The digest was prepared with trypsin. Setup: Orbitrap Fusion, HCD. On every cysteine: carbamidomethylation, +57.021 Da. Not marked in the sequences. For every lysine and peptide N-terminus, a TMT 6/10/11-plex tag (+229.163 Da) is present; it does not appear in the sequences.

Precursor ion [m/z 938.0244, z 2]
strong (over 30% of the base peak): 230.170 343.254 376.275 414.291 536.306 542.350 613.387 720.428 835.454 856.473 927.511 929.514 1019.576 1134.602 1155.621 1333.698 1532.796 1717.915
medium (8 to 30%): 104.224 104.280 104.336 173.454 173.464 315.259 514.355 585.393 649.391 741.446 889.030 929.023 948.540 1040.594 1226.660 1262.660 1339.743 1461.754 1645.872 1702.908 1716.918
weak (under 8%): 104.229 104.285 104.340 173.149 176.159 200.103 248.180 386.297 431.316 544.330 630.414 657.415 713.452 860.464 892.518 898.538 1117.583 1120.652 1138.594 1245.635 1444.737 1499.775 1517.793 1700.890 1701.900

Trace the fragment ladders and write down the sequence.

Given a precursor m/z of 938.0244 and a charge of 2+, the neutral mass equals 1874.034 Da.

The y-ion series, read from the C-terminus, with a start of 19.018 (water plus a proton):
y1 376.275: +357.257 = K(+229.16)
y2 536.306: +160.031 = C(+57.02)
y3 649.391: +113.085 = L/I
y4 720.428: +71.037 = A
y5 835.454: +115.026 = D
y6 948.540: +113.086 = L/I
y7 1019.576: +71.036 = A
y8 1134.602: +115.026 = D
y9 1262.660: +128.058 = Q
y10 1333.698: +71.038 = A
y11 1461.754: +128.056 = Q
y12 1532.796: +71.042 = A
Whole peptide (MH+) minus the last y ion: 342.25 = L/I with the terminal +229.16

The b ions, taken from the N-terminus, build up from a proton (1.007):
b1 343.254: +342.247 = L/I with the terminal +229.16
b2 414.291: +71.037 = A
b3 542.350: +128.059 = Q
b4 613.387: +71.037 = A
b5 741.446: +128.059 = Q
b6 856.473: +115.027 = D
b7 927.511: +71.038 = A
b8 1040.594: +113.083 = L/I
b9 1155.621: +115.027 = D
b10 1226.660: +71.039 = A
b11 1339.743: +113.083 = L/I
b12 1499.775: +160.032 = C(+57.02)
Last b ion to MH+ minus water: 357.26 = K(+229.16)

LAQAQDALDALCK is the matched peptide, and its calculated mass is 1874.034 Da. The steps do not tell L from I, so the letters chosen there are not shown by the ladders.

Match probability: 99%
Assigned peaks:
* 230.170 = cleaved tag
* 720.428 = y4
* 856.473 = b6
* 1155.621 = b9
* 1019.576 = y7
* 343.254 = b1
* 542.350 = b3
* 414.291 = b2
* 929.514 = prec-NH3++
* 536.306 = y2
* 376.275 = y1
* 835.454 = y5
* 1333.698 = y10
* 613.387 = b4
* 1532.796 = y12
* 927.511 = b7
* 1134.602 = y8
* 315.259 = a1
* 649.391 = y3
* 1226.660 = b10
* 1040.594 = b8
* 741.446 = b5
* 1262.660 = y9
* 1339.743 = b11
* 1461.754 = y11
* 948.540 = y6
* 929.023 = prec-H2O++
* 514.355 = a3
* 585.393 = a4
* 1444.737 = y11-NH3
* 1245.635 = y9-NH3
* 386.297 = a2
* 1499.775 = b12
* 1138.594 = b9-NH3
* 713.452 = a5
* 1117.583 = y8-NH3
* 200.103 = internal AQ